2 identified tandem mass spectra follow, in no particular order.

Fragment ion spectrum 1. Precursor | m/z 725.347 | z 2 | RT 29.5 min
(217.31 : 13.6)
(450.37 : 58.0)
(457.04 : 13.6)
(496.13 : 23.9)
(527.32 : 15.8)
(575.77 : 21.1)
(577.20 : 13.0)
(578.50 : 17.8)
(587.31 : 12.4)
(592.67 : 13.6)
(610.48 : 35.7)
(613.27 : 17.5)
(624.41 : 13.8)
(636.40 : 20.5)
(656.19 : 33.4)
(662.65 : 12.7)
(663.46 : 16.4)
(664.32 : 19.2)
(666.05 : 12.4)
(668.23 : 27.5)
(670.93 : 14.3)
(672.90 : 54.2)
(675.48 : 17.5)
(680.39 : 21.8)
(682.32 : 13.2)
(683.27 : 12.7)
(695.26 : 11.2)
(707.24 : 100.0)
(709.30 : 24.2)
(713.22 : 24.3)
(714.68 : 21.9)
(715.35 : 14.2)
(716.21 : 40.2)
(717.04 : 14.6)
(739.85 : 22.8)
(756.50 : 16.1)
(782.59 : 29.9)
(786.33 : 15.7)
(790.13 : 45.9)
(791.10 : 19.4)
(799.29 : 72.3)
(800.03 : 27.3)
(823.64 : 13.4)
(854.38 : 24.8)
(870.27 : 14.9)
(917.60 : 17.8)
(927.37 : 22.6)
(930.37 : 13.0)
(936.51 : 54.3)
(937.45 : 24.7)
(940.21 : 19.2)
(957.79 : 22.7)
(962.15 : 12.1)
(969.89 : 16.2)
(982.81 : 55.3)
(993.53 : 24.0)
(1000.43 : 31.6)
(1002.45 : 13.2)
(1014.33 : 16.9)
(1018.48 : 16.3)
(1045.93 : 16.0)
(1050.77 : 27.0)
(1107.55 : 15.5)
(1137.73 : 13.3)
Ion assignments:
- y4, 450.37
- b8, 457.04
- b9-H2O, 496.13
- y5, 578.50
- b11, 668.23
- b12-H2O or y6-H2O, 707.24
- precursor-H2O++, 716.21
- y7, 782.59
- b13-H2O, 854.38
- y9, 936.51
- y9 iso1, 937.45
- y10, 993.53
- b14, 1000.43
- y12, 1107.55
Suggested sequence: GGGGGGGGGPGGFQPAPR[Label:13C(6)15N(4)] (confidence 0.85)
Molecular formula: C54[13C]6H90N18[15N]4O20 | Calculated monoisotopic mass: 1448.6784 Da | Share of listed intensity explained: 32% | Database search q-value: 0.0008

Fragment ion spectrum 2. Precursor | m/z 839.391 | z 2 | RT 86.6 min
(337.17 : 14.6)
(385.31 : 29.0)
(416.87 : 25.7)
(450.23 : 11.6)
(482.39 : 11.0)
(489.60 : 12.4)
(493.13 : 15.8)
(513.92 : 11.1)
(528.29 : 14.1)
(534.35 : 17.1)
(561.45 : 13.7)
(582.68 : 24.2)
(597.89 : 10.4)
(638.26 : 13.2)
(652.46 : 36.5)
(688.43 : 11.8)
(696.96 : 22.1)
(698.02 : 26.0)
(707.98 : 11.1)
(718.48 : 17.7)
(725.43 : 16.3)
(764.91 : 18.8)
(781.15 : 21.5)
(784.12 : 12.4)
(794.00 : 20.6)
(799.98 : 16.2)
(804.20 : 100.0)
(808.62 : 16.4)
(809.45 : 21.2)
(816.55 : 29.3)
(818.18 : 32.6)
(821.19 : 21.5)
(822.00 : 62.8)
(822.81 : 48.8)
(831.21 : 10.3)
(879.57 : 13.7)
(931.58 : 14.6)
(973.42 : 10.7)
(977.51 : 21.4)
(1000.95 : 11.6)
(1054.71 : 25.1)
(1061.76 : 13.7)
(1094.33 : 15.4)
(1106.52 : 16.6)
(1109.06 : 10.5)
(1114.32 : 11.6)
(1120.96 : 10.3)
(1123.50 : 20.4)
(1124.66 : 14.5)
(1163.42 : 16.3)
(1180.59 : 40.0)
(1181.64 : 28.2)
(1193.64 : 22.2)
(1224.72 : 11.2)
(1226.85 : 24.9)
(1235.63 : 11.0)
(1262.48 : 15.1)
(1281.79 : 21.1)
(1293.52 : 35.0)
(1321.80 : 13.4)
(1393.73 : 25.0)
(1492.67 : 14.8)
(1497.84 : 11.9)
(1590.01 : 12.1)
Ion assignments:
- b3, 385.31
- y5-NH3, 528.29
- b6-H2O, 652.46
- y13++, 696.96
- y8, 879.57
- y10-NH3, 1106.52
- y10, 1123.50
- y10 iso1, 1124.66
- y11-NH3, 1163.42
- y11, 1180.59
- y11 iso1, 1181.64
- b11, 1262.48
- y12, 1293.52
Suggested sequence: WVVIGDENYGEGSSR[Label:13C(6)15N(4)] (confidence 0.99)
Molecular formula: C66[13C]6H106N16[15N]4O26 | Calculated monoisotopic mass: 1676.7670 Da | Share of listed intensity explained: 23% | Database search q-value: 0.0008

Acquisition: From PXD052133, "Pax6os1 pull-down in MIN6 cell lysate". Origin (species): Mus musculus. Streptavidin-aptamer tagged RNA bait on streptavidin beads, incubated with SILAC MIN6 lysate (heavy: Pax6os1; light: Slc16a1 3' UTR control), biotin elution; Orbitrap Fusion LC-MS/MS. Sample conditions: strain: MIN6; material: cell lysate; treatment: RNA pull-down; bait: Pax6os1 (heavy) mixed with Slc16a1 3' UTR control (light). The protein sample was treated with trypsin for digestion. Fragmentation: CID; instrument: Orbitrap Fusion. Fragment m/z values are accurate only to about 0.5.